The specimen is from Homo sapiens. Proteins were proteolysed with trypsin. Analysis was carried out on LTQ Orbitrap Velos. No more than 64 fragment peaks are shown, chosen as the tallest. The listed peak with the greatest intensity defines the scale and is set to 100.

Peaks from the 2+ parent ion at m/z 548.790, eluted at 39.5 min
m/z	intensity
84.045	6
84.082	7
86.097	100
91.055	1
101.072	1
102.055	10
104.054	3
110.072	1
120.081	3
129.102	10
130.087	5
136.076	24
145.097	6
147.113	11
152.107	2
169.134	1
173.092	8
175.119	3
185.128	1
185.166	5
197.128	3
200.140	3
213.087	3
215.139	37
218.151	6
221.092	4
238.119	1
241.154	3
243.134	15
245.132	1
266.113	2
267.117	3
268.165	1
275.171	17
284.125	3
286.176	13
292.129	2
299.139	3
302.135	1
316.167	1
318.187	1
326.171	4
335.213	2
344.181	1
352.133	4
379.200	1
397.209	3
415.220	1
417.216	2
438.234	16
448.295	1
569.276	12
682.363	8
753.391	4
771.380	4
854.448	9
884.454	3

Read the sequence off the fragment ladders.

The 2+ precursor ion, m/z 548.790, has neutral mass 1095.565 Da.

The y ladder begins at 19.018 (water plus a proton) and is read from the C-terminus:
y1 147.113: +128.095 = K
y2 218.151: +71.038 = A
y3 275.171: +57.020 = G
y4 438.234: +163.063 = Y
y5 569.276: +131.042 = M
y6 682.363: +113.087 = L/I
y7 753.391: +71.028 = A
y8 854.448: +101.057 = T
MH+ exceeds the last y ion by 242.12, corresponding to a gap, perhaps E + L/I, or K + N

b-ion series, N-terminus onward, starting at 1.007 (a proton):
b2 243.134: +242.127 = a gap, perhaps E + L/I, or K + N
b3 344.181: +101.047 = T
b4 415.220: +71.039 = A

That gives <gap 242.127>TALMYGAK; these steps do not settle the rest. Each L may be isoleucine.

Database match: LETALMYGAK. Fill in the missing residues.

LE weighs 242.127, for the gap of 242.127.
Whole peptide: calculated 1095.563 Da, measured 1095.565.

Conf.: 0.99
Fragment annotation: 147.11 -> y1; 218.15 -> y2; 275.17 -> y3; 438.23 -> y4; 569.28 -> y5; 682.36 -> y6; 753.39 -> y7; 854.45 -> y8; 243.13 -> b2; 344.18 -> b3; 415.22 -> b4; 129.10 -> y1-H2O; 130.09 -> y1-NH3; 200.14 -> y2-H2O; 326.17 -> b3-H2O; 397.21 -> b4-H2O; 215.14 -> a2; 145.10 -> internal TA-CO; 173.09 -> internal TA; 185.13 -> internal AL; 221.09 -> internal YG; 245.13 -> internal LM; 268.17 -> internal TAL-H2O; 284.13 -> internal ETA-H2O; 286.18 -> internal TAL; 292.13 -> internal YGA; 302.14 -> internal ETA; 316.17 -> internal ALM; 352.13 -> internal MYG; 417.22 -> internal TALM; 84.05 -> imm. E-H2O; 84.08 -> imm. K-NH3; 86.10 -> imm. L/I; 102.06 -> imm. E; 104.05 -> imm. M; 136.08 -> imm. Y